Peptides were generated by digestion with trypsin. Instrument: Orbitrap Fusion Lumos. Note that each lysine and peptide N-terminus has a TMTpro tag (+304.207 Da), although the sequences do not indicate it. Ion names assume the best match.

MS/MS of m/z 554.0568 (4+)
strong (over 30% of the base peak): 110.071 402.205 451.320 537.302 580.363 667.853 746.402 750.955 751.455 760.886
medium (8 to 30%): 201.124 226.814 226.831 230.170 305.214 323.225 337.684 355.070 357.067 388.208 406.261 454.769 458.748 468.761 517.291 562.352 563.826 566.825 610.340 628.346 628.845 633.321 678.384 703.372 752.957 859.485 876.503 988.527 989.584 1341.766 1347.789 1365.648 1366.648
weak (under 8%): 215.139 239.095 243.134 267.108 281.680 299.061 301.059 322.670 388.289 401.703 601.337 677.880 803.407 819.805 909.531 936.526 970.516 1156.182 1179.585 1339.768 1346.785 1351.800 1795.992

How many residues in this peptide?
14 residues in total.

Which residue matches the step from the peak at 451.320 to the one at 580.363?
The separation is 129.043, consistent with glutamate (E) at residue mass 129.043.

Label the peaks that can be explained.
* 451.320 = y1
* 580.363 = y2
* 936.526 = b5
* 468.761 = b5^2+
* 517.291 = b6^2+
* 566.825 = b7^2+
* 610.340 = b8^2+
* 667.853 = b9^2+
* 703.372 = b10^2+
* 760.886 = b11^2+
* 562.352 = y2-H2O
* 281.680 = y2-H2O^2+
* 601.337 = b8-H2O^2+
* 305.214 = tag ion

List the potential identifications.
DRFNVPVSDADIEK (very strong, 99%)

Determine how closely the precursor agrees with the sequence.
Taking 554.0569 as the calculated m/z, the error equals -0.2 ppm.

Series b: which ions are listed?
b5, b6, b7, b8, b9, b10 and b11.

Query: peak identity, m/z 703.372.
Peak m/z 703.372 -> b10^2+: the first 10 residues (DRFNVPVSDA), charge 2+.

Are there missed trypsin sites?
1 missed: after R2.